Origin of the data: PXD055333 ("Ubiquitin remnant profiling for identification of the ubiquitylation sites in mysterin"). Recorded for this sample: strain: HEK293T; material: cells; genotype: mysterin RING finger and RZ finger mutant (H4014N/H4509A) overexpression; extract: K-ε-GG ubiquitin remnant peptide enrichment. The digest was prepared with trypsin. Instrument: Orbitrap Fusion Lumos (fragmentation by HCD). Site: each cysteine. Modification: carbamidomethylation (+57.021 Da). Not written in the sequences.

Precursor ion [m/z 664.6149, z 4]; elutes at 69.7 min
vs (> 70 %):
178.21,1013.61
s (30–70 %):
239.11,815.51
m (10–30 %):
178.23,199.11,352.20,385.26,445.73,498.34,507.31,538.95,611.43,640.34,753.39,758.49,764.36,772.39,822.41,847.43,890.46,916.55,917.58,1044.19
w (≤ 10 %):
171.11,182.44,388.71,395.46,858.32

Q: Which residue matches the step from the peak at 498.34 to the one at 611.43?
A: The separation is 113.09, consistent with leucine or isoleucine (L/I) at residue mass 113.08.

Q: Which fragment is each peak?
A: y_9 (1013.61), y_7 (815.51), b_2 (239.11), y_3 (385.26), y_9²⁺ (507.31), y_8 (916.55), y_5 (611.43), b_8 (890.46), y_4 (498.34), b_3 (352.20), b_13²⁺ (772.39), int PT (199.11), y_6 (758.49), b_8²⁺ (445.73), int PEQK[GG]GV (753.39), int PT-CO (171.11), b_7²⁺ (388.71)

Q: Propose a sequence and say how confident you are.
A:
#1 THLSLSHNPEQK[GG]GVPTGFILPIR	99%

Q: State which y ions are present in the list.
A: y3, y4, y5, y6, y7, y8 and y9.

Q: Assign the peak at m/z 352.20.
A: That's b_3 at m/z 352.20, in other words the first 3 residues (THL), charge 1+.

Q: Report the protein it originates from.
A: C-1-tetrahydrofolate synthase, cytoplasmic (MTHFD1, P11586), residues 867 to 889.